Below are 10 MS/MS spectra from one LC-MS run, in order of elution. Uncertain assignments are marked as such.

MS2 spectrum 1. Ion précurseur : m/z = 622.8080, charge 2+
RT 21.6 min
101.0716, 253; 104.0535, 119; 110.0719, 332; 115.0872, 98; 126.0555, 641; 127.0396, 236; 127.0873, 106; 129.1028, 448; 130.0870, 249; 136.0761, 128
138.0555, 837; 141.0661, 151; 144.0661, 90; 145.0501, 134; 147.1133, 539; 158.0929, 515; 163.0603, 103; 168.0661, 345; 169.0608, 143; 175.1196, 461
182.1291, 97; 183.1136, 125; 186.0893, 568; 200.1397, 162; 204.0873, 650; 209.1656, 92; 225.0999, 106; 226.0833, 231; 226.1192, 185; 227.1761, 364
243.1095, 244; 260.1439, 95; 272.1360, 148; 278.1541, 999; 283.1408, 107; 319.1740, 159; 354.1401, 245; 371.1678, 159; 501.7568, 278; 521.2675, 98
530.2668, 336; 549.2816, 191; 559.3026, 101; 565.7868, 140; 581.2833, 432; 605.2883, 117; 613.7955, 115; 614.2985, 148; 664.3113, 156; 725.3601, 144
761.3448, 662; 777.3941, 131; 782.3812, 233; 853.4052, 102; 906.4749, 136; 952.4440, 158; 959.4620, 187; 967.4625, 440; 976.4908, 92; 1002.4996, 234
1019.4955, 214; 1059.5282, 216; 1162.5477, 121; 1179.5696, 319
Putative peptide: NAGPQIDRN(deam)MK (99%)
Ions assigned: immonium Q (101.0716) | immonium M (104.0535) | y1-H2O (129.1028) | y1-NH3 (130.0870) | y1 (147.1133) | a2 (158.0929) | b2-NH3 (169.0608) | b2 (186.0893) | b3-H2O (225.0999) | b3-NH3 (226.0833) | int AGP (226.1192) | b3 (243.1095) | y2-H2O (260.1439) | y2 (278.1541) | int GPQ (283.1408) | y8²⁺ (501.7568) | y9-H2O²⁺ (521.2675) | y9²⁺ (530.2668) | y4 (549.2816) | y10²⁺ (565.7868) | prec-NH3²⁺ (614.2985) | y5 (664.3113) | int PQIDRN(deam) (725.3601) | y6 (777.3941) | b9 (967.4625) | y8 (1002.4996) | y9 (1059.5282)

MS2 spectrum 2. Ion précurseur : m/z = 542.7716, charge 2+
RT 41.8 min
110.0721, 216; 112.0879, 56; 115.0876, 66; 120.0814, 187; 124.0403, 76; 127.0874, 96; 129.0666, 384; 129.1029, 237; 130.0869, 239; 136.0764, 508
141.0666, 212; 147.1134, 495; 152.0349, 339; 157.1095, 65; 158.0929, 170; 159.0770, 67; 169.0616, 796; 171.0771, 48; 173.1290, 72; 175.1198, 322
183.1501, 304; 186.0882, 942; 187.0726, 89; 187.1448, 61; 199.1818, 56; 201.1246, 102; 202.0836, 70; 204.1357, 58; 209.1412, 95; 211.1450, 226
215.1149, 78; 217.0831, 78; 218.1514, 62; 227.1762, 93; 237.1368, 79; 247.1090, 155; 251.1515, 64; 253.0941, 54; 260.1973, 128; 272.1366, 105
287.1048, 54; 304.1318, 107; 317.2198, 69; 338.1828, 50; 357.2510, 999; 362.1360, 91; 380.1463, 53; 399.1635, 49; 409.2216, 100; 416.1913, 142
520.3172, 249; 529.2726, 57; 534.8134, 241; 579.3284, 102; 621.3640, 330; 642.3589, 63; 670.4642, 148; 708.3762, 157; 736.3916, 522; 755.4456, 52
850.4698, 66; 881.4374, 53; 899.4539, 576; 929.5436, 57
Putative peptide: GQYN(deam)TYPIK (99%)
Ions assigned: y1-H2O (129.1029) | y1-NH3 (130.0869) | immonium Y (136.0764) | y1 (147.1134) | a2 (158.0929) | b2-NH3 (169.0616) | int PI-CO (183.1501) | b2 (186.0882) | int PI (211.1450) | int N(deam)T (217.0831) | y2 (260.1973) | y3 (357.2510) | int YN(deam)T-H2O (362.1360) | int YN(deam)T (380.1463) | y4 (520.3172) | y5 (621.3640) | y6 (736.3916) | y7-H2O (881.4374) | y7 (899.4539)

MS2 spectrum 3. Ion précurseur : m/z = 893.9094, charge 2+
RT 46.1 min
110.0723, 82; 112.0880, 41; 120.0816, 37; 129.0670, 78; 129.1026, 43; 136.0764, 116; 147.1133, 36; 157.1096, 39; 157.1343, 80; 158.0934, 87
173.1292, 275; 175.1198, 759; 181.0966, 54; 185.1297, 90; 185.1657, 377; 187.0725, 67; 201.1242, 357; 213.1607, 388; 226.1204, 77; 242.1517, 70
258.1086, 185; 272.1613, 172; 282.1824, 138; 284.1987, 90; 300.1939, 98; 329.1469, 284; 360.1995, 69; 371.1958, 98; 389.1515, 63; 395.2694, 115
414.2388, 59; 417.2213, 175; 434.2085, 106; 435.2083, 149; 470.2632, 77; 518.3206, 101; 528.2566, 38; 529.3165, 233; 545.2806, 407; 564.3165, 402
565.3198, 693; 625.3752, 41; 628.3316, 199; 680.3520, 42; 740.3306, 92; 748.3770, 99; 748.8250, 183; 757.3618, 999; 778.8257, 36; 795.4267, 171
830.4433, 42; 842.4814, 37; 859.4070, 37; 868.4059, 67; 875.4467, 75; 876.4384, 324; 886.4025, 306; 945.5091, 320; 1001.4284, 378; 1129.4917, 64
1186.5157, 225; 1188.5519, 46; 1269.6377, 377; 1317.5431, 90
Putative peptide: LVAGEMGQN(deam)EPDQGGQR (99%)
Ions assigned: immonium R-NH3 (112.0880) | int AG (129.0670) | y1-H2O (157.1096) | y1-NH3 (158.0934) | y1 (175.1198) | a2 (185.1657) | int GE (187.0725) | b2 (213.1607) | int AGE (258.1086) | b3 (284.1987) | y3 (360.1995) | int AGEM (389.1515) | y4 (417.2213) | b5 (470.2632) | y5-NH3 (528.2566) | y5 (545.2806) | y7-NH3 (740.3306) | y7 (757.3618) | y15-H2O²⁺ (778.8257) | y8-H2O (868.4059) | y8 (886.4025) | y9 (1001.4284) | y10 (1129.4917) | y11 (1186.5157) | y12 (1317.5431)

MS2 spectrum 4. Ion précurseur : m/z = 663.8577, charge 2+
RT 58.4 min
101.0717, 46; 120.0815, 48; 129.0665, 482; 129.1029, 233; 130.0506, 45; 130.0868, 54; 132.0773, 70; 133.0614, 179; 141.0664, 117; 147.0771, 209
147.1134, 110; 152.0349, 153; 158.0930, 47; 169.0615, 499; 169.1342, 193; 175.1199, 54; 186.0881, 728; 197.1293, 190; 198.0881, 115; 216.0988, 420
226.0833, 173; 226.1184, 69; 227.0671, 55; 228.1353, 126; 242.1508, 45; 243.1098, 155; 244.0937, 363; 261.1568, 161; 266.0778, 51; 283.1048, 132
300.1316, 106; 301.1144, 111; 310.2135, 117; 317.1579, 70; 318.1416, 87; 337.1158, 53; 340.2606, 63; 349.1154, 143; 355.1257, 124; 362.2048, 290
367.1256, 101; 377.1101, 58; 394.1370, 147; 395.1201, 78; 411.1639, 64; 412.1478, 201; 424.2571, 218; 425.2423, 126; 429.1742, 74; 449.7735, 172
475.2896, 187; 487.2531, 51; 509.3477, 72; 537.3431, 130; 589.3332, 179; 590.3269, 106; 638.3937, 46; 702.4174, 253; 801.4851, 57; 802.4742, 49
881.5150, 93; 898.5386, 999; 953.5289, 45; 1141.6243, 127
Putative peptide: GQNQ(deam)PVLNITNK (55%) or GQN(deam)QPVLNITNK (45%)
Ions assigned under the best match: immonium Q (101.0717) | y1-H2O (129.1029) | y1-NH3 (130.0868) | y1 (147.1134) | a2 (158.0930) | b2-NH3 (169.0615) | int PV-CO (169.1342) | b2 (186.0881) | int PV (197.1293) | int TN-H2O (198.0881) | int TN (216.0988) | int LN (228.1353) | int QN (243.1098) | int NQ(deam) (244.0937) | y2 (261.1568) | b3-NH3 (283.1048) | b3 (300.1316) | int PVL (310.2135) | y3 (362.2048) | b4-H2O (411.1639) | b4-NH3 (412.1478) | int PVLN (424.2571) | b4 (429.1742) | y8²⁺ (449.7735) | y4 (475.2896) | int PVLNI (537.3431) | y5 (589.3332) | int PVLNIT (638.3937) | y6 (702.4174) | y7 (801.4851) | y8-NH3 (881.5150) | y8 (898.5386) | y10 (1141.6243)

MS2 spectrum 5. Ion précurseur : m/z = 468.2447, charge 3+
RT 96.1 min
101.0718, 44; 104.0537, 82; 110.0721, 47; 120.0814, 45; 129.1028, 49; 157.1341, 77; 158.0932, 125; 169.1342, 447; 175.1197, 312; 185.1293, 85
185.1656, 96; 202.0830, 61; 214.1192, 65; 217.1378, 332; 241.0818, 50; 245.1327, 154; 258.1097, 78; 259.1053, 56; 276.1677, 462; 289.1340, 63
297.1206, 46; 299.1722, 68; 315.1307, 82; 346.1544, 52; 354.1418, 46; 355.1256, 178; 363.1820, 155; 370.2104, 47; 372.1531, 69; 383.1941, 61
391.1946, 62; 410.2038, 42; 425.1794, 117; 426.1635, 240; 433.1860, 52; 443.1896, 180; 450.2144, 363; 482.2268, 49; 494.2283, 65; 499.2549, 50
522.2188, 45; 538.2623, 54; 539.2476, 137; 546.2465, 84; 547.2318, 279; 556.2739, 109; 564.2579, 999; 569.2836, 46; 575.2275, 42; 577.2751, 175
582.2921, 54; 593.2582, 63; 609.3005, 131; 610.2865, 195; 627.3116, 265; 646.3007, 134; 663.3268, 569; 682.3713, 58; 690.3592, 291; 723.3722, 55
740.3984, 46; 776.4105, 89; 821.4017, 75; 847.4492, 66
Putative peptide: QENALAIVNSGMR (99%)
Ions assigned: a1 (101.0718) | immonium M (104.0537) | int AL-CO (157.1341) | y1-NH3 (158.0932) | y1 (175.1197) | int AL (185.1293) | int NS (202.0830) | int VN (214.1192) | b2-NH3 (241.0818) | b2 (258.1097) | int NSG (259.1053) | y2-NH3 (289.1340) | int ENA-H2O (297.1206) | int NAL (299.1722) | int ENA (315.1307) | y3-NH3 (346.1544) | b3-H2O (354.1418) | b3-NH3 (355.1256) | y3 (363.1820) | int NALA (370.2104) | b3 (372.1531) | b4-H2O (425.1794) | b4-NH3 (426.1635) | y4-NH3 (433.1860) | b4 (443.1896) | y4 (450.2144) | b5-H2O (538.2623) | b5-NH3 (539.2476) | y5-H2O (546.2465) | y5-NH3 (547.2318) | b5 (556.2739) | y5 (564.2579) | b6-H2O (609.3005) | b6-NH3 (610.2865) | b6 (627.3116) | y6-NH3 (646.3007) | y6 (663.3268) | b7-NH3 (723.3722) | b7 (740.3984) | y7 (776.4105) | y8 (847.4492)

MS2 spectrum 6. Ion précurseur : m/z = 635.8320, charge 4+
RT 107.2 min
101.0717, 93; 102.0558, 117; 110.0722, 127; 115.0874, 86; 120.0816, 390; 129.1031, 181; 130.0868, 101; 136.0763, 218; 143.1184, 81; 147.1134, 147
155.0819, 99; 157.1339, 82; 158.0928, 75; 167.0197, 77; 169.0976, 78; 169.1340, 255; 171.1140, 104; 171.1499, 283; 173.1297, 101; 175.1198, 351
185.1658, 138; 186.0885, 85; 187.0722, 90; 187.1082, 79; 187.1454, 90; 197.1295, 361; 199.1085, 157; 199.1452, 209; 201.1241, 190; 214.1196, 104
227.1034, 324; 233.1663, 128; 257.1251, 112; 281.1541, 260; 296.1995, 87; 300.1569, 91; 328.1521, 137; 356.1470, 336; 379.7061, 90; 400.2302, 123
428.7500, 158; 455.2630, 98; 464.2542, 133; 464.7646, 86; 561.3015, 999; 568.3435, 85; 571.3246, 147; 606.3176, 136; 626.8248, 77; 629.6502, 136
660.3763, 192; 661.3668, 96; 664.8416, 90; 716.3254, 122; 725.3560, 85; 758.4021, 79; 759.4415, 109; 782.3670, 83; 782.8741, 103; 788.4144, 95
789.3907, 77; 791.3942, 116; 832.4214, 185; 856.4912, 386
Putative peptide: VVNAAIATASSASGEPEEPVVPSTTR (90%)
Ions assigned: immonium E (102.0558) | y1-NH3 (158.0928) | a2 (171.1499) | y1 (175.1198) | b2 (199.1452) | int NAA (257.1251) | y5²⁺ (281.1541) | int PVV (296.1995) | int EPE (356.1470) | y8²⁺ (428.7500) | b5 (455.2630) | y5 (561.3015) | b6 (568.3435) | y11²⁺ (606.3176) | y6 (660.3763) | y7 (759.4415) | y8 (856.4912)

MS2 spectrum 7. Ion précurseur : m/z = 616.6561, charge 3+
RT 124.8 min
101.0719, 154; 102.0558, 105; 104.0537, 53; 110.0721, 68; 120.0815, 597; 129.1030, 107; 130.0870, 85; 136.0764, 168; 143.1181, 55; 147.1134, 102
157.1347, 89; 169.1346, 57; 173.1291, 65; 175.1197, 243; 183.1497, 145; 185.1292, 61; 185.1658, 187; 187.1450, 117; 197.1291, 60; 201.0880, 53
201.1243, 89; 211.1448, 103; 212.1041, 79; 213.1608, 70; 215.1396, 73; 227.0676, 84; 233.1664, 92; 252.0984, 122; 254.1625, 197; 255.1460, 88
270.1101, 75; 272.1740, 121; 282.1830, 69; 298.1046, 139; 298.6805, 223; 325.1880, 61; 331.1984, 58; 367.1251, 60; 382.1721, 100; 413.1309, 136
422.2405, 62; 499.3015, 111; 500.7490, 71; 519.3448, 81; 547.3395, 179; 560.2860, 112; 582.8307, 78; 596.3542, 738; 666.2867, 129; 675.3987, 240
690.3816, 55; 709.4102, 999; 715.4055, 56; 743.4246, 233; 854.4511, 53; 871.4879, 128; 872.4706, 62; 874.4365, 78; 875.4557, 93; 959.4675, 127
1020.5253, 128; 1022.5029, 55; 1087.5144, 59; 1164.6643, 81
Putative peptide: EN(deam)ADPRPPVQFPNLPR (99%)
Ions assigned: immonium Q (101.0719) | a1 (102.0558) | immonium F (120.0815) | int PV-CO (169.1346) | y1 (175.1197) | int LP-CO (183.1497) | int PV (197.1291) | int LP (211.1448) | int PN (212.1041) | b2-H2O (227.0676) | y2-H2O (254.1625) | y2-NH3 (255.1460) | y2 (272.1740) | b3-H2O (298.1046) | y5²⁺ (298.6805) | int PVQ (325.1880) | b7-H2O²⁺ (382.1721) | b4-H2O (413.1309) | int PPVQ (422.2405) | y4 (499.3015) | int PRPPV (547.3395) | y10²⁺ (582.8307) | y5 (596.3542) | b6-H2O (666.2867) | int PRPPVQ (675.3987) | y12²⁺ (709.4102) | y6 (743.4246) | y7-NH3 (854.4511) | y7 (871.4879) | b9-H2O (959.4675) | b10-H2O (1087.5144) | y10 (1164.6643)

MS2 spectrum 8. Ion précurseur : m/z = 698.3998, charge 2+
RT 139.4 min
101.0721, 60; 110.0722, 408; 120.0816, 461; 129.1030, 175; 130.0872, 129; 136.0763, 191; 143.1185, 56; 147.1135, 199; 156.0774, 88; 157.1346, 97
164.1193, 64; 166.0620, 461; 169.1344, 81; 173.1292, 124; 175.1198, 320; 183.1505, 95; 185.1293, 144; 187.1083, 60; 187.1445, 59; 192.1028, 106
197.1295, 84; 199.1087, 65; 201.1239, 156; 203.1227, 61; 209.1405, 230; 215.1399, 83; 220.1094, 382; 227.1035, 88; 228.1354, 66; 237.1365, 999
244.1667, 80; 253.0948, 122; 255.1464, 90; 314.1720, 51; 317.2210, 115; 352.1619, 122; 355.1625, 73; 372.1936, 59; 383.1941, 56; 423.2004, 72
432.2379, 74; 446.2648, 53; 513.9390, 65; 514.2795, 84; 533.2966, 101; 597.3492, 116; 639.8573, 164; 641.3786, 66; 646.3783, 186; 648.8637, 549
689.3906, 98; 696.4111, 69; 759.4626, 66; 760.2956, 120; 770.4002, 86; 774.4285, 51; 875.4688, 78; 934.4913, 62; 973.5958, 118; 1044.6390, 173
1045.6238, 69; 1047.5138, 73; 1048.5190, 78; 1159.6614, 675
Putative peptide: VHN(deam)ATLILSEGLK (99%)
Ions assigned: immonium H (110.0722) | y1-H2O (129.1030) | y1-NH3 (130.0872) | y1 (147.1135) | int LS-CO (173.1292) | int TL-CO (187.1445) | int TL-H2O (197.1295) | int LS (201.1239) | a2 (209.1405) | int TL (215.1399) | b2 (237.1365) | int HN(deam) (253.0948) | y3 (317.2210) | b3 (352.1619) | b4 (423.2004) | y4 (446.2648) | y5 (533.2966) | y12-H2O²⁺ (639.8573) | y6 (646.3783) | y12²⁺ (648.8637) | prec-H2O²⁺ (689.3906) | y7 (759.4626) | y9 (973.5958) | y10 (1044.6390) | y11 (1159.6614)

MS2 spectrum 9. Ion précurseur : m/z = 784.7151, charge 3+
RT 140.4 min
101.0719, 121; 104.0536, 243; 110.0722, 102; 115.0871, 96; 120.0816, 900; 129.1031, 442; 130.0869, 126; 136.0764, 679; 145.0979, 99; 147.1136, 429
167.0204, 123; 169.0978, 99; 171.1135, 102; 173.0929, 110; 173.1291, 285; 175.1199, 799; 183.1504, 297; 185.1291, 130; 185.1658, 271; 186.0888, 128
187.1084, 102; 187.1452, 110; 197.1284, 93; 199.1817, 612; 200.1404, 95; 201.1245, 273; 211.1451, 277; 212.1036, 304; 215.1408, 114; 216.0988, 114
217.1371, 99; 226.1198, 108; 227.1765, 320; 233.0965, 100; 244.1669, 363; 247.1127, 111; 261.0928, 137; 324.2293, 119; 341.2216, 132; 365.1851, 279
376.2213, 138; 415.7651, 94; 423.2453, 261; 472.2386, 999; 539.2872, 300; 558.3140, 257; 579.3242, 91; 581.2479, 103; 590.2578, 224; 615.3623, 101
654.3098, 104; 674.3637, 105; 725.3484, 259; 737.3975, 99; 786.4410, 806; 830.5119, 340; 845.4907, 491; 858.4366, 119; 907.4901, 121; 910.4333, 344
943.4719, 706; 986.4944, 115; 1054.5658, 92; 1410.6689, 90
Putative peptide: IIMTSSASGIYGNFGQAN(deam)YSAAK (90%)
Ions assigned: immonium Q (101.0719) | immonium M (104.0536) | immonium F (120.0816) | y1-H2O (129.1031) | y1-NH3 (130.0869) | immonium Y (136.0764) | y3²⁺ (145.0979) | y1 (147.1136) | a2 (199.1817) | y2-H2O (200.1404) | y2-NH3 (201.1245) | int ASG (216.0988) | b2 (227.1765) | y4 (376.2213) | y5 (539.2872) | y6 (654.3098) | y7 (725.3484) | y9 (910.4333)

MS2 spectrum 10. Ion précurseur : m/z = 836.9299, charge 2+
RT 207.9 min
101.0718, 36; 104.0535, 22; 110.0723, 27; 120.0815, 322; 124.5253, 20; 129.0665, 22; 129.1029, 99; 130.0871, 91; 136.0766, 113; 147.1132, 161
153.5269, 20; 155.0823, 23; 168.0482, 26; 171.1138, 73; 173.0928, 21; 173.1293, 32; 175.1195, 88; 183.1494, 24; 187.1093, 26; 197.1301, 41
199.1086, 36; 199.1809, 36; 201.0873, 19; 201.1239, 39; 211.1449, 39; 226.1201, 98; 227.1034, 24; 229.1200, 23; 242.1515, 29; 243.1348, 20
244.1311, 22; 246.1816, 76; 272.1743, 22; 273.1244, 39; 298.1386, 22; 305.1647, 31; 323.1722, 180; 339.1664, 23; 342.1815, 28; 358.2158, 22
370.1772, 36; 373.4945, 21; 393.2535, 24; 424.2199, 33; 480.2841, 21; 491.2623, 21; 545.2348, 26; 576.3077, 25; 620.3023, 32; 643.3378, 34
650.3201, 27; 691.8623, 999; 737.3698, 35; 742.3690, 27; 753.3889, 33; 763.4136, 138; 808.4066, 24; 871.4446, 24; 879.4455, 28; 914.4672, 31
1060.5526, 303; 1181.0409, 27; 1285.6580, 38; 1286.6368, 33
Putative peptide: (ac)-FTPPQPAEPWSFVK (99%)
Ions assigned: immonium Q (101.0718) | immonium F (120.0815) | y1-H2O (129.1029) | y1-NH3 (130.0871) | y1 (147.1132) | int TP-CO (171.1138) | int AE-CO (173.0928) | int TP (199.1086) | int AE (201.0873) | int PQ (226.1201) | int EP (227.1034) | y2 (246.1816) | b2-H2O (273.1244) | int PAE (298.1386) | int PPQ (323.1722) | b3-H2O (370.1772) | y3 (393.2535) | int TPPQ (424.2199) | y4 (480.2841) | int PPQPA (491.2623) | int PPQPAE (620.3023) | y11²⁺ (643.3378) | y12²⁺ (691.8623) | y6 (763.4136) | y9 (1060.5526) | y11 (1285.6580)

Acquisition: Species sampled: Homo sapiens. Conditions of this sample: method: Q Exactive, LC-MS/MS. The protein sample was treated with trypsin for digestion. The fragmentation method was HCD.